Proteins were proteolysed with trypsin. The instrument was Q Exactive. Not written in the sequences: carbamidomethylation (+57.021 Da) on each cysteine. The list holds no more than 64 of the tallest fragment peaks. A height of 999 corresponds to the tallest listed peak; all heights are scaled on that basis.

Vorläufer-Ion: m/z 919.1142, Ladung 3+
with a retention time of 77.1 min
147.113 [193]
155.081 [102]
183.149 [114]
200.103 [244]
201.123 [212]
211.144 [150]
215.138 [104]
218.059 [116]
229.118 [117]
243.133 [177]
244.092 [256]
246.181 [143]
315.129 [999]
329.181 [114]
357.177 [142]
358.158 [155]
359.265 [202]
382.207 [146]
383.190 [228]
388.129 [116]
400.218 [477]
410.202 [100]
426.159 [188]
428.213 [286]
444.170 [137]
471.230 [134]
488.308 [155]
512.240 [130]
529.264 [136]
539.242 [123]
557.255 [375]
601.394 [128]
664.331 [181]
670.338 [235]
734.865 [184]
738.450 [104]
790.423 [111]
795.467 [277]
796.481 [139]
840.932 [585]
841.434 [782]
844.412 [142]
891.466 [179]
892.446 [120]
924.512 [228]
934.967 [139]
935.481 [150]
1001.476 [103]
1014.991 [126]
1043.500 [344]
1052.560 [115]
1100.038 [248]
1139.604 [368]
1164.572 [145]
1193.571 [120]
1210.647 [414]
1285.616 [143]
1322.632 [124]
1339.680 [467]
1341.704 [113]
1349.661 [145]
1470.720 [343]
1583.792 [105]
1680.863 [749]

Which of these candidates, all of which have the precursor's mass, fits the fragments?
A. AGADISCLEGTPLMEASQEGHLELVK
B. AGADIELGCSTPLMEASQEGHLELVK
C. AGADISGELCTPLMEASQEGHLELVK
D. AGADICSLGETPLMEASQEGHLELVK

Candidate B. Matched b and y fragment ions: 23 for A, 28 for B, 23 for C and 23 for D.

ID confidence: 99%
Explained peaks:
ion	m/z
b4	315.129
y15^2+ iso1	841.434
y15	1680.863
y15^2+	840.932
a5	400.218
y12	1339.680
y11	1210.647
b6	557.255
y10	1139.604
y19^2+	1043.500
y13	1470.720
b5	428.213
y7	795.467
GAD internal	244.092
y20^2+	1100.038
b3	200.103
b7	670.338
y8	924.512
DI-CO internal	201.123
y3	359.265
y1	147.113
y16^2+	891.466
IE internal	243.133
y4	488.308
DIE internal	358.158
PL internal	211.144
y21^2+	1164.572
y2	246.181
b13	1285.616
GADI internal	357.177
y17^2+	934.967
a6	529.264
PLME internal	471.230
y5	601.394
y18^2+	1014.991
b6-H2O	539.242
DI internal	229.118
GC internal	218.059
y9	1052.560
PL-CO internal	183.149
y14	1583.792
IE-CO internal	215.138
y6	738.450
b5-H2O	410.202